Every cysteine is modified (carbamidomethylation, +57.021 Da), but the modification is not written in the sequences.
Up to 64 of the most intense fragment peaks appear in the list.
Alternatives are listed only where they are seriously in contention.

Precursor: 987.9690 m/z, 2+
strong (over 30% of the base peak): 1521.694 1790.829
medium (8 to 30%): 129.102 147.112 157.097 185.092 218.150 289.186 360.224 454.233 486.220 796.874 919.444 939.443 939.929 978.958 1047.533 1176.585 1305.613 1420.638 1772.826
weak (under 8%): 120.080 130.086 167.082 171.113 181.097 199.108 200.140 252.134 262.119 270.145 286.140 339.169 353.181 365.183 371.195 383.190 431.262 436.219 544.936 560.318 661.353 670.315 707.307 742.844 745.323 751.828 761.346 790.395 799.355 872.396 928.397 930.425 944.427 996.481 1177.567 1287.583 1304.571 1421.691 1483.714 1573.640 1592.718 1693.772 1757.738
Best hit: PSPTATDEEKEETEAAAAK - 0.90
Elemental formula: C81H131N21O36 | Calculated monoisotopic mass: 1973.9066 Da | Precursor mass error: +8.5 ppm | Matched intensity: 86% | Bonds covered: 17 of 18 | Precursor neutral mass: 1973.923 Da
Peaks accounted for:
y1-H2O 129.102
y1-NH3 130.086
y1 147.112
a2 157.097
b2-H2O 167.082
internal PT-CO 171.113
internal PT-H2O 181.097
b2 185.092
internal PT 199.108
y2-H2O 200.140
y2 218.150
internal PTA-H2O 252.134
internal PTA 270.145
internal SPT 286.140
y3 289.186
y4 360.224
b4-H2O 365.183
internal PTAT 371.195
b4 383.190
y5 431.262
b5-H2O 436.219
b5 454.233
internal PTATD 486.220
y7 661.353
b7 670.315
y14++ 761.346
y8 790.395
y15++ 796.874
b8 799.355
y9 919.444
b9 928.397
y18-H2O++ 930.425
y18++ 939.443
p-H2O++ 978.958
y10 1047.533
y11 1176.585
y12-H2O 1287.583
y12 1305.613
y13 1420.638
y14 1521.694
y15 1592.718
y16 1693.772
b17 1757.738
y17-H2O 1772.826
y17 1790.829

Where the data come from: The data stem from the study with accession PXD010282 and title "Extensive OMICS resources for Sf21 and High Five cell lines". Organisms in this study: Spodoptera frugiperda and Trichoplusia ni. Sample conditions: strain: High Five; material: cells; extract: tryptic peptides, high pH reversed-phase prefractionated; method: MaxQuant Andromeda peak list, HCD FTMS. The protease used was trypsin. These are deconvoluted peaks, so an ion of higher charge, the precursor included, can appear at its 1+ m/z.